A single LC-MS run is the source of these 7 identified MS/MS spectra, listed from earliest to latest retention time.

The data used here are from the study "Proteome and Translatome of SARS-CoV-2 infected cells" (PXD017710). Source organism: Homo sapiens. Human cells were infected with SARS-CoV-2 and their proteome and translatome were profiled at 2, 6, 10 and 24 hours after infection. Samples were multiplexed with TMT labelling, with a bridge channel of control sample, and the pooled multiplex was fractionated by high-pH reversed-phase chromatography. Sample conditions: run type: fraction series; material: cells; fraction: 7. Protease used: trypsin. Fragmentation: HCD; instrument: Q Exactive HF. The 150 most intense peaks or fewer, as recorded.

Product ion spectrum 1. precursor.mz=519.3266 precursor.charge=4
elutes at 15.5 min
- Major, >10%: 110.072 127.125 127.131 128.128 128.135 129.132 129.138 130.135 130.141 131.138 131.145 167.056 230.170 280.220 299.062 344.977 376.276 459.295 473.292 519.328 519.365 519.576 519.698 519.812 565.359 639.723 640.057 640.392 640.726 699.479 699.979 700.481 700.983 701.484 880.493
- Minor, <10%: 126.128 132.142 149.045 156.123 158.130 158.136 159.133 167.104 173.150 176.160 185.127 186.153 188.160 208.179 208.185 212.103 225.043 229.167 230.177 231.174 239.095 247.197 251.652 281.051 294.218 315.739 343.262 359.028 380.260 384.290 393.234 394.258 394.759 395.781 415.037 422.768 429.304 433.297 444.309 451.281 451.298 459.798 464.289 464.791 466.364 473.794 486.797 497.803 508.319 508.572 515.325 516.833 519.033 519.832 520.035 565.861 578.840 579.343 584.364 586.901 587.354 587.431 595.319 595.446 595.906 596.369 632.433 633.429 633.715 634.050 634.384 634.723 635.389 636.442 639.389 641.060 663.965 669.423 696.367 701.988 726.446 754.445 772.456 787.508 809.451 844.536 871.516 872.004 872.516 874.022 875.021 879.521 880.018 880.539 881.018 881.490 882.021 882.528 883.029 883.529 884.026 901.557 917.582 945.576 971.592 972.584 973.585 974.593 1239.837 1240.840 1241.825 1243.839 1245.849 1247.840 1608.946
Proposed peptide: (+229.16)-K(+229.16)AEGTPNQGK(+229.16)K(+229.16)
How sure: 0.90
Share of listed intensity explained: 58% | Species: Homo sapiens
Labelled peaks: {"129.132": "reporter ion", "127.125": "reporter ion", "127.131": "reporter ion", "131.138": "reporter ion", "130.141": "reporter ion", "129.138": "reporter ion", "130.135": "reporter ion", "128.135": "reporter ion", "128.128": "reporter ion", "230.170": "intact tag", "131.145": "reporter ion", "519.328": "prec++++", "519.576": "prec++++ M+1", "376.276": "y(1)", "565.359": "y(6)++", "473.292": "b(5)++", "126.128": "reporter ion", "422.768": "b(4)++", "394.258": "b(3)++", "945.576": "b(5)", "231.174": "intact tag M+1", "917.582": "a(5)", "587.431": "b(1)", "516.833": "y(5)++", "565.861": "y(6)++ M+1", "578.840": "b(7)++", "395.781": "y(3)++", "132.142": "reporter ion M+1", "394.759": "b(3)++ M+1", "508.319": "y(5)-NH3++", "473.794": "b(5)++ M+1", "787.508": "b(3)", "451.298": "y(4)-NH3++", "579.343": "b(7)++ M+1", "464.791": "b(5)-H2O++ M+1", "294.218": "b(1)++", "464.289": "b(5)-H2O++", "844.536": "b(4)"}

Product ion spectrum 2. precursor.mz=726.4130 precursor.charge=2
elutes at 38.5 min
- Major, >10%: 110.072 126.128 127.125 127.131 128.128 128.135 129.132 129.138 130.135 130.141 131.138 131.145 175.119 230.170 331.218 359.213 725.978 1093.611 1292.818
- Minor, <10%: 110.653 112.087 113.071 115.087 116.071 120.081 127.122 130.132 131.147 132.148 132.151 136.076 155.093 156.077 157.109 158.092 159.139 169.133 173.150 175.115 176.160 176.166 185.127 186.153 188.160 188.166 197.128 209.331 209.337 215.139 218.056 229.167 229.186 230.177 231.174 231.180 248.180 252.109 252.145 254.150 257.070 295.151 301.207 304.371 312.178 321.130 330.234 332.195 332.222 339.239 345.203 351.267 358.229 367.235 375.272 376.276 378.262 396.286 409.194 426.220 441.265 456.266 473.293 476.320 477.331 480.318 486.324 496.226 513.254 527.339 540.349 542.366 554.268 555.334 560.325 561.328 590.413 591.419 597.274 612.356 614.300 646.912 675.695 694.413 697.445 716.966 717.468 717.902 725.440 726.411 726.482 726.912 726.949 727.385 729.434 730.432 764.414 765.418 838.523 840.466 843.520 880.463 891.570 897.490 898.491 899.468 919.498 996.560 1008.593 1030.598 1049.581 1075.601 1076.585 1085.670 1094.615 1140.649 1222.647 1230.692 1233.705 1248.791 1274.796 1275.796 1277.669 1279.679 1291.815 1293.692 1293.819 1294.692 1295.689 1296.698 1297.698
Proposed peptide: (+229.16)-EPVGILTSNHR
How sure: 0.99
Share of listed intensity explained: 71% | Species: Homo sapiens
Labelled peaks: {"131.145": "reporter ion", "230.170": "intact tag", "126.128": "reporter ion", "331.218": "a(1)", "359.213": "b(1)", "1093.611": "y(10)", "110.072": "imm. H", "175.119": "y(1)", "129.132": "reporter ion", "127.131": "reporter ion", "128.135": "reporter ion", "130.135": "reporter ion", "131.138": "reporter ion", "129.138": "reporter ion", "127.125": "reporter ion", "130.141": "reporter ion", "128.128": "reporter ion", "132.148": "reporter ion M+1", "726.411": "prec++", "1094.615": "y(10) M+1", "897.490": "y(8)", "612.356": "b(4)", "254.150": "int(PVG)", "158.092": "y(1)-NH3", "1076.585": "y(10)-NH3", "367.235": "int(PVGI)", "231.174": "intact tag M+1", "169.133": "int(PV-CO)", "456.266": "b(2)", "527.339": "a(3)", "555.334": "b(3)", "838.523": "b(6)", "295.151": "y(2)-NH3", "312.178": "y(2)", "197.128": "int(PV)", "409.194": "y(3)-NH3", "112.087": "imm. R-NH3", "1075.601": "y(10)-H2O", "496.226": "y(4)-NH3", "426.220": "y(3)", "614.300": "y(5)", "597.274": "y(5)-NH3", "996.560": "y(9)", "252.109": "int(NH)", "131.147": "reporter ion", "332.222": "a(1) M+1", "480.318": "int(PVGIL)", "1140.649": "b(9)", "726.912": "prec++ M+1", "717.902": "prec-NH3++", "130.132": "reporter ion", "215.139": "int(LT)", "513.254": "y(4)", "127.122": "reporter ion", "157.109": "y(1)-H2O", "880.463": "y(8)-NH3", "840.466": "y(7)", "1008.593": "b(8)-H2O", "898.491": "y(8) M+1"}

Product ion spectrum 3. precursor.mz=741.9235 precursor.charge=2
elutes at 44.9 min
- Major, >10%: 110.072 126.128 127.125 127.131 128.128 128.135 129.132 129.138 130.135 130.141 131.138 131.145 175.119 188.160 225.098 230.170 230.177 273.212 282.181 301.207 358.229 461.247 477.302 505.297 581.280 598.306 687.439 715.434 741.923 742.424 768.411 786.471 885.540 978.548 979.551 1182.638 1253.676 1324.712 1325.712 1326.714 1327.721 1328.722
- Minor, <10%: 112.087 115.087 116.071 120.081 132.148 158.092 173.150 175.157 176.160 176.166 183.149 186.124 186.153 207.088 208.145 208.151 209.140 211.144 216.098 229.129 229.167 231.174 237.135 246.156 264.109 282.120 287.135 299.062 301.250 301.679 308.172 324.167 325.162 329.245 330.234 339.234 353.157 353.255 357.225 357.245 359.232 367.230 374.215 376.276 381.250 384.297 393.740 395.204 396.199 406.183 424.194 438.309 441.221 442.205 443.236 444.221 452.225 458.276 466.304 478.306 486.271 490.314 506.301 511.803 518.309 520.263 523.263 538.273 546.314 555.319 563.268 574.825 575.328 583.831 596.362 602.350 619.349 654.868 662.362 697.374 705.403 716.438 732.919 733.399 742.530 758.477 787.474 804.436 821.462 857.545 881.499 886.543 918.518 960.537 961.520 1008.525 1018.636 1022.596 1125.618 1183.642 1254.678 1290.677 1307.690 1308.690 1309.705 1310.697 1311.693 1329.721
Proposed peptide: (+229.16)-AGFPLAVHSGAAR
How sure: 0.99
Share of listed intensity explained: 80% | Species: Homo sapiens
Labelled peaks: {"230.170": "intact tag", "110.072": "imm. H", "477.302": "a(3)", "978.548": "y(10)", "129.138": "reporter ion", "131.145": "reporter ion", "358.229": "b(2)", "786.471": "b(6)", "505.297": "b(3)", "129.132": "reporter ion", "130.135": "reporter ion", "128.135": "reporter ion", "127.125": "reporter ion", "128.128": "reporter ion", "131.138": "reporter ion", "127.131": "reporter ion", "741.923": "prec++", "885.540": "b(7)", "130.141": "reporter ion", "301.207": "b(1)", "715.434": "b(5)", "175.119": "y(1)", "273.212": "a(1)", "126.128": "reporter ion", "1182.638": "y(12)", "598.306": "y(6)", "282.181": "int(PLA)", "742.424": "prec++ M+1", "768.411": "y(8)", "581.280": "y(6)-NH3", "225.098": "int(HS)", "461.247": "y(5)", "687.439": "a(5)", "979.551": "y(10) M+1", "353.157": "int(HSGA)", "697.374": "y(7)", "330.234": "a(2)", "518.309": "int(PLAVH)", "758.477": "a(6)", "787.474": "b(6) M+1", "886.543": "b(7) M+1", "381.250": "int(PLAV)", "211.144": "int(PL)", "1125.618": "y(11)", "158.092": "y(1)-NH3", "857.545": "a(7)", "237.135": "int(VH)", "602.350": "b(4)", "961.520": "y(10)-NH3", "374.215": "y(4)", "511.803": "b(8)++", "574.825": "b(10)-H2O++", "478.306": "a(3) M+1", "216.098": "int(SGA)", "183.149": "int(PL-CO)", "1183.642": "y(12) M+1", "960.537": "y(10)-H2O", "506.301": "b(3) M+1", "583.831": "b(10)++", "555.319": "b(9)++", "231.174": "intact tag M+1", "881.499": "y(9)", "112.087": "imm. R-NH3", "229.129": "y(2)-NH3", "308.172": "int(AVH)", "287.135": "int(SGAA)", "282.120": "int(HSG)", "716.438": "b(5) M+1", "1022.596": "b(8)", "444.221": "y(5)-NH3", "246.156": "y(2)", "546.314": "b(9)-H2O++", "359.232": "b(2) M+1", "120.081": "imm. F", "264.109": "int(HSG-H2O)", "443.236": "y(5)-H2O", "619.349": "b(11)++", "575.328": "b(10)-H2O++ M+1", "209.140": "int(VH-CO)", "732.919": "prec-H2O++", "324.167": "int(VHS)", "132.148": "reporter ion M+1", "207.088": "int(HS-H2O)", "654.868": "b(12)++", "395.204": "int(AVHS)"}

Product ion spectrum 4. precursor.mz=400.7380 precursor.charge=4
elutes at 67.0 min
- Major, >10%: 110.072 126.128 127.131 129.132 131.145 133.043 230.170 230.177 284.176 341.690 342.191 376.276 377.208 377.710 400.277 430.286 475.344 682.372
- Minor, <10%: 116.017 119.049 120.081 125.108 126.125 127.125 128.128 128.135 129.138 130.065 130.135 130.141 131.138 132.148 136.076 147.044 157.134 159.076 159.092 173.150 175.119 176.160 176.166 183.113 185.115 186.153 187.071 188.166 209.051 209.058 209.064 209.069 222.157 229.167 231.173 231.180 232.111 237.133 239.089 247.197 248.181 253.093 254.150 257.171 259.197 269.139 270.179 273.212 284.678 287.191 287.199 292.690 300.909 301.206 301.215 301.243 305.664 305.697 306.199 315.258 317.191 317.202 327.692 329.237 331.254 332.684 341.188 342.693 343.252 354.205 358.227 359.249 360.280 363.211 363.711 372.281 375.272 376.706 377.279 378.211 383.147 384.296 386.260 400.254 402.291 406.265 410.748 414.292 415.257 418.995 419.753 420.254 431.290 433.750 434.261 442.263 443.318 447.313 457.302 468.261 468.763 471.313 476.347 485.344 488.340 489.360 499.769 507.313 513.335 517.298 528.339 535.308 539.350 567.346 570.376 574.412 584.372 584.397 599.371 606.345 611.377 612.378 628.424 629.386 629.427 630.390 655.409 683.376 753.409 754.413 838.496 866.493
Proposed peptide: (+229.16)-SLHDALC(+57.02)VVK(+229.16)
How sure: 0.99
Share of listed intensity explained: 71% | Species: Homo sapiens
Labelled peaks: {"341.690": "b(4)++", "377.208": "b(5)++", "376.276": "y(1)", "126.128": "reporter ion", "230.170": "intact tag", "131.145": "reporter ion", "284.176": "b(3)++", "110.072": "imm. H", "475.344": "y(2)", "342.191": "b(4)++ M+1", "430.286": "b(2)", "377.710": "b(5)++ M+1", "129.132": "reporter ion", "127.131": "reporter ion", "133.043": "imm. C(cam)", "682.372": "b(4)", "129.138": "reporter ion", "127.125": "reporter ion", "128.135": "reporter ion", "130.135": "reporter ion", "131.138": "reporter ion", "753.409": "b(5)", "130.141": "reporter ion", "128.128": "reporter ion", "377.279": "y(1) M+1", "317.202": "b(1)", "567.346": "b(3)", "433.750": "b(6)++", "476.347": "y(2) M+1", "284.678": "b(3)++ M+1", "866.493": "b(6)", "342.693": "b(4)++ M+2", "359.249": "y(1)-NH3", "431.290": "b(2) M+1", "539.350": "a(3)", "683.376": "b(4) M+1", "231.173": "intact tag M+1", "332.684": "b(4)-H2O++", "517.298": "y(7)++", "378.211": "b(5)++ M+2", "838.496": "a(6)", "159.076": "int(DA-CO)", "253.093": "int(HD)", "187.071": "int(DA)", "574.412": "y(3)", "754.413": "b(5) M+1", "132.148": "reporter ion M+1", "126.125": "reporter ion"}

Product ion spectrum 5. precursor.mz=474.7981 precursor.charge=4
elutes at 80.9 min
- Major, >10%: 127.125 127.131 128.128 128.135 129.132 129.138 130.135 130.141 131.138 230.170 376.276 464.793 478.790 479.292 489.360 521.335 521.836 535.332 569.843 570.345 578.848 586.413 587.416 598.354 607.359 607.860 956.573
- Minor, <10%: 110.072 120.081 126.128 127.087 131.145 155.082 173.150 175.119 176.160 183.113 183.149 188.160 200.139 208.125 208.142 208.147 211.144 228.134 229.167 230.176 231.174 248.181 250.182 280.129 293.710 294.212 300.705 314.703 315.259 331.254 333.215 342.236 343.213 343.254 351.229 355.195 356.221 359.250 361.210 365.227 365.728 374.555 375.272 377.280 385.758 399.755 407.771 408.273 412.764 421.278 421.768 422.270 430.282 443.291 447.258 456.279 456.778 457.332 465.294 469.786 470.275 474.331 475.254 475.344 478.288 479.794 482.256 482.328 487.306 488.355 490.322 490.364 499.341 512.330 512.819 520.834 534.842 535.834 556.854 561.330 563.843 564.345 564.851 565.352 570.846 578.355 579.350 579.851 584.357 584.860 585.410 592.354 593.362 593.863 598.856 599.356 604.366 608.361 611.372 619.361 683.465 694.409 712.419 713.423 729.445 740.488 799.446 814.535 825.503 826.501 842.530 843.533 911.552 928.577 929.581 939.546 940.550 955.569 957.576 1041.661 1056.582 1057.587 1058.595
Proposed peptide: (+229.16)-LRETLNISGPPLK(+229.16)
How sure: 0.99
Share of listed intensity explained: 79% | Species: Homo sapiens
Labelled peaks: {"478.790": "b(6)++", "376.276": "y(1)", "586.413": "y(3)", "489.360": "y(2)", "479.292": "b(6)++ M+1", "607.359": "b(9)++", "956.573": "b(6)", "230.170": "intact tag", "127.131": "reporter ion", "569.843": "b(8)-H2O++", "130.135": "reporter ion", "131.138": "reporter ion", "578.848": "b(8)++", "129.138": "reporter ion", "129.132": "reporter ion", "128.128": "reporter ion", "127.125": "reporter ion", "128.135": "reporter ion", "130.141": "reporter ion", "598.354": "b(9)-H2O++", "535.332": "b(7)++", "607.860": "b(9)++ M+1", "587.416": "y(3) M+1", "570.345": "b(8)-H2O++ M+1", "957.576": "b(6) M+1", "579.350": "b(8)++ M+1", "421.768": "b(5)++", "126.128": "reporter ion", "598.856": "b(9)-H2O++ M+1", "365.227": "b(4)++", "712.419": "b(4)-NH3", "377.280": "y(1) M+1", "293.710": "y(3)++", "939.546": "b(6)-NH3", "535.834": "b(7)++ M+1", "131.145": "reporter ion", "825.503": "b(5)-NH3", "490.364": "y(2) M+1", "470.275": "b(6)-NH3++", "342.236": "y(4)++", "842.530": "b(5)", "127.087": "int(GP-CO)", "343.254": "b(1)", "183.149": "int(PL-CO)", "928.577": "a(6)", "479.794": "b(6)++ M+2", "611.372": "b(3)-NH3", "200.139": "int(LN-CO)", "814.535": "a(5)", "608.361": "b(9)++ M+2", "155.082": "int(GP)", "940.550": "b(6)-NH3 M+1", "469.786": "b(6)-H2O++", "422.270": "b(5)++ M+1", "315.259": "a(1)", "355.195": "int(ISGP)", "228.134": "int(LN)", "314.703": "b(3)++", "365.728": "b(4)++ M+1", "231.174": "intact tag M+1", "729.445": "b(4)", "250.182": "b(2)++", "713.423": "b(4)-NH3 M+1", "683.465": "y(4)", "359.250": "y(1)-NH3", "570.846": "b(8)-H2O++ M+2", "579.851": "b(8)++ M+2", "211.144": "int(PL)", "412.764": "b(5)-H2O++", "929.581": "a(6) M+1", "843.533": "b(5) M+1", "599.356": "b(9)-H2O++ M+2", "356.221": "b(4)-H2O++", "294.212": "y(3)++ M+1", "826.501": "b(5)-NH3 M+1", "482.328": "b(2)-NH3", "740.488": "y(5)"}

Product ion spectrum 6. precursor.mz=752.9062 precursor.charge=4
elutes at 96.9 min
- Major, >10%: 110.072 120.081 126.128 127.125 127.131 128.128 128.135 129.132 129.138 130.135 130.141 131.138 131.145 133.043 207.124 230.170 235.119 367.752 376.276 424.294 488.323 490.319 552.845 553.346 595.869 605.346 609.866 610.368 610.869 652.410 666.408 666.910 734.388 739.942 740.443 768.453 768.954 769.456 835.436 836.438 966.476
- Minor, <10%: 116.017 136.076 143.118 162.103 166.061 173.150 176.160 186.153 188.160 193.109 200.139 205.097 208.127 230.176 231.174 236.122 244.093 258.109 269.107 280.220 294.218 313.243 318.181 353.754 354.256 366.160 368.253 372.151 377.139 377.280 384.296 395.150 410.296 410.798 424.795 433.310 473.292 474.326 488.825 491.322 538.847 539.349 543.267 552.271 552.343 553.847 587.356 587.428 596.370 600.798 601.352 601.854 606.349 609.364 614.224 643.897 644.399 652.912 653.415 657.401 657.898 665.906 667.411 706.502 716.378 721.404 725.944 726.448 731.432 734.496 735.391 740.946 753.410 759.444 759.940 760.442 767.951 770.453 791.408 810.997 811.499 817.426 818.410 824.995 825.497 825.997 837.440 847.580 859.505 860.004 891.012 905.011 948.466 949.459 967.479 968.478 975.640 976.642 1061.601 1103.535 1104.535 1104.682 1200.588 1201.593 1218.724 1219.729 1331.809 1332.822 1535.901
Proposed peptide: (+229.16)-K(+229.16)FIQENIFGIC(+57.02)PHMTEDNK(+229.16)
How sure: 0.99
Share of listed intensity explained: 86% | Species: Homo sapiens
Labelled peaks: {"609.866": "b(6)++", "610.368": "b(6)++ M+1", "768.453": "b(9)++", "666.408": "b(7)++", "230.170": "intact tag", "490.319": "y(2)", "110.072": "imm. H", "768.954": "b(9)++ M+1", "835.436": "y(5)", "129.132": "reporter ion", "126.128": "reporter ion", "127.131": "reporter ion", "666.910": "b(7)++ M+1", "130.141": "reporter ion", "130.135": "reporter ion", "129.138": "reporter ion", "131.138": "reporter ion", "127.125": "reporter ion", "207.124": "int(PH-CO)", "131.145": "reporter ion", "552.845": "b(5)++", "128.135": "reporter ion", "966.476": "y(6)", "235.119": "int(PH)", "128.128": "reporter ion", "120.081": "imm. F", "133.043": "imm. C(cam)", "739.942": "b(8)++", "488.323": "b(4)++", "605.346": "y(3)", "376.276": "y(1)", "740.443": "b(8)++ M+1", "424.294": "b(3)++", "367.752": "b(2)++", "553.346": "b(5)++ M+1", "734.388": "y(4)", "610.869": "b(6)++ M+2", "769.456": "b(9)++ M+2", "836.438": "y(5) M+1", "967.479": "y(6) M+1", "1218.724": "b(6)", "488.825": "b(4)++ M+1", "294.218": "b(1)++", "1200.588": "y(8)", "824.995": "b(10)++", "667.411": "b(7)++ M+2", "587.428": "b(1)", "759.940": "b(9)-NH3++", "491.322": "y(2) M+1", "269.107": "int(HM)", "1103.535": "y(7)", "601.352": "b(6)-NH3++", "847.580": "b(3)", "825.497": "b(10)++ M+1", "1219.729": "b(6) M+1", "760.442": "b(9)-NH3++ M+1", "473.292": "y(2)-NH3", "734.496": "b(2)", "368.253": "b(2)++ M+1", "1201.593": "y(8) M+1", "552.271": "y(7)++", "424.795": "b(3)++ M+1", "740.946": "b(8)++ M+2", "975.640": "b(4)", "948.466": "y(6)-H2O", "735.391": "y(4) M+1", "657.898": "b(7)-NH3++", "1104.682": "b(5)", "395.150": "int(C(+57.02)PH)", "817.426": "y(5)-H2O", "600.798": "y(8)++", "318.181": "int(IFG)", "231.174": "intact tag M+1", "716.378": "y(4)-H2O", "601.854": "b(6)-NH3++ M+1", "731.432": "b(8)-NH3++", "606.349": "y(3) M+1", "657.401": "b(7)-H2O++", "905.011": "b(11)++", "244.093": "int(EN)", "236.122": "int(PH) M+1", "366.160": "int(PHM)", "968.478": "y(6) M+2", "1331.809": "b(7)", "205.097": "int(FG)", "976.642": "b(4) M+1", "543.267": "y(7)-H2O++", "377.280": "y(1) M+1", "825.997": "b(10)++ M+2", "1535.901": "b(9)", "706.502": "a(2)", "208.127": "int(PH-CO) M+1", "837.440": "y(5) M+2", "258.109": "int(QE)", "759.444": "b(9)-H2O++", "818.410": "y(5)-NH3", "1332.822": "b(7) M+1", "1104.535": "y(7) M+1", "553.847": "b(5)++ M+2", "372.151": "int(QEN)"}

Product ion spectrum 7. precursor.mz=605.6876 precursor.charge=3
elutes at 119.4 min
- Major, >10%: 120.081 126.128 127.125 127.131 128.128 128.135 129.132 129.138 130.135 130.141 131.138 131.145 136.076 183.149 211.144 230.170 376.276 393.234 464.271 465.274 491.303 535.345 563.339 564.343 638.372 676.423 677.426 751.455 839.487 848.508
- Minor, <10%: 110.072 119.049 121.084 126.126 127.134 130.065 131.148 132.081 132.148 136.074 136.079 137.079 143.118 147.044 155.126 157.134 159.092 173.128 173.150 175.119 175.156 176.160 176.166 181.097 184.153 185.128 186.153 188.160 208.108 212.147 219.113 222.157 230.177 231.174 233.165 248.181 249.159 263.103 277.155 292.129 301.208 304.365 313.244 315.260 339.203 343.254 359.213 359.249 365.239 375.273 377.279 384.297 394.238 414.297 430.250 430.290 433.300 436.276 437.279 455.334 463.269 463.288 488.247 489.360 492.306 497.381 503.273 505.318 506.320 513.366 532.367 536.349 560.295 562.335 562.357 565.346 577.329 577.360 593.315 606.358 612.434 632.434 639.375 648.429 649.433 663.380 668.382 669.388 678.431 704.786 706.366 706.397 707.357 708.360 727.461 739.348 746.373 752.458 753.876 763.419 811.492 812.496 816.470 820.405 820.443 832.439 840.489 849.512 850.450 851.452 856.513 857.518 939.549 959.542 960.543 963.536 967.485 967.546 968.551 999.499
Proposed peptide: (+229.16)-YAVLYQPLFDK(+229.16)
How sure: 0.99
Share of listed intensity explained: 85% | Species: Homo sapiens
Labelled peaks: {"136.076": "imm. Y", "563.339": "b(3)", "676.423": "b(4)", "126.128": "reporter ion", "464.271": "b(2)", "376.276": "y(1)", "230.170": "intact tag", "131.145": "reporter ion", "638.372": "y(3)", "120.081": "imm. F", "183.149": "int(PL-CO)", "677.426": "b(4) M+1", "491.303": "y(2)", "564.343": "b(3) M+1", "131.138": "reporter ion", "127.131": "reporter ion", "129.132": "reporter ion", "127.125": "reporter ion", "848.508": "y(5)", "393.234": "b(1)", "130.135": "reporter ion", "129.138": "reporter ion", "130.141": "reporter ion", "128.135": "reporter ion", "128.128": "reporter ion", "535.345": "a(3)", "839.487": "b(5)", "465.274": "b(2) M+1", "751.455": "y(4)", "211.144": "int(PL)", "639.375": "y(3) M+1", "436.276": "a(2)", "137.079": "imm. Y M+1", "377.279": "y(1) M+1", "849.512": "y(5) M+1", "648.429": "a(4)", "811.492": "a(5)", "365.239": "a(1)", "840.489": "b(5) M+1", "967.546": "b(6)", "292.129": "int(YQ)", "492.306": "y(2) M+1", "536.349": "a(3) M+1", "231.174": "intact tag M+1", "678.431": "b(4) M+2", "121.084": "imm. F M+1", "968.551": "b(6) M+1", "752.458": "y(4) M+1", "249.159": "int(LY-CO)", "184.153": "int(PL-CO) M+1", "359.249": "y(1)-NH3", "394.238": "b(1) M+1", "812.496": "a(5) M+1", "565.346": "b(3) M+2", "649.433": "a(4) M+1", "127.134": "reporter ion", "959.542": "y(6)-NH3", "339.203": "int(QPL)", "131.148": "reporter ion", "939.549": "a(6)", "132.148": "reporter ion M+1", "263.103": "int(FD)", "212.147": "int(PL) M+1", "437.279": "a(2) M+1", "277.155": "int(LY)", "126.126": "reporter ion", "960.543": "y(6)-NH3 M+1"}